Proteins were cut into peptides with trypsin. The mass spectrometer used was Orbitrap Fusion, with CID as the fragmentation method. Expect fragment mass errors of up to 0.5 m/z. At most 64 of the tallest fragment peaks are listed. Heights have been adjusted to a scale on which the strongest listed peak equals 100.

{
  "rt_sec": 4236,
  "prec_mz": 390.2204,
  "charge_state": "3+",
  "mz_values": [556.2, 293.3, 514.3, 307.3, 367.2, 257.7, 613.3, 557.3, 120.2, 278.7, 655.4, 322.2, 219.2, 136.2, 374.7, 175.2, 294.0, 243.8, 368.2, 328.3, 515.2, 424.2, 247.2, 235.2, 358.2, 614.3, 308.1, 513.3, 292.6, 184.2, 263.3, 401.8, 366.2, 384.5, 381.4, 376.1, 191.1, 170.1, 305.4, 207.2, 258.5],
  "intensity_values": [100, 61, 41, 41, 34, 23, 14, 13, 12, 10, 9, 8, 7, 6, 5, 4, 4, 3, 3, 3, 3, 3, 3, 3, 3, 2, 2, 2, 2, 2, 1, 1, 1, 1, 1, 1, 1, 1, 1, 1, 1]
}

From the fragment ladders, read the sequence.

Precursor: m/z 390.2204; charge: 3+; neutral mass: 1167.639 Da.

Beginning at water plus a proton (19.018), read the y ions from the C-terminus:
y1 175.2: +156.2 = R
y2 322.2: +147.0 = F
y4 556.2: +234.0 = a gap, perhaps A + Y, or F + S, or H + P, or M(+15.99) + S
y5 655.4: +99.2 = V
Step from the final y ion to the whole peptide (MH+): 513.2 = a gap, perhaps F + H, or H + M(+15.99), or Q + R, after taking off the terminal +229.16

b ions read from the N-terminal end; the starting point is a proton (1.007):
b1 367.2: +366.2 = H with the terminal +229.16
b2 514.3: +147.1 = F
b3 613.3: +99.0 = V

From these steps alone: [+229.1629]-HFV<234.0>FR.

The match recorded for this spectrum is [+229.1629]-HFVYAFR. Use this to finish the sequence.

The gap of 234.0 is YA, calculated 234.100.
Its calculated mass is 1167.639 Da, and the precursor gives 1167.639.

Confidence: firm
Fragment matches: Imm-F = 120.2; Imm-Y = 136.2; y1 = 175.2; b2^2 = 257.7; y4^2 = 278.7; b3^2 = 307.3; y2 = 322.2; y5^2 = 328.3; b1 = 367.2; b1 13C = 368.2; b5^2 = 424.2; b2 = 514.3; b2 13C = 515.2; y4 = 556.2; y4 13C = 557.3; b3 = 613.3; b3 13C = 614.3; y5 = 655.4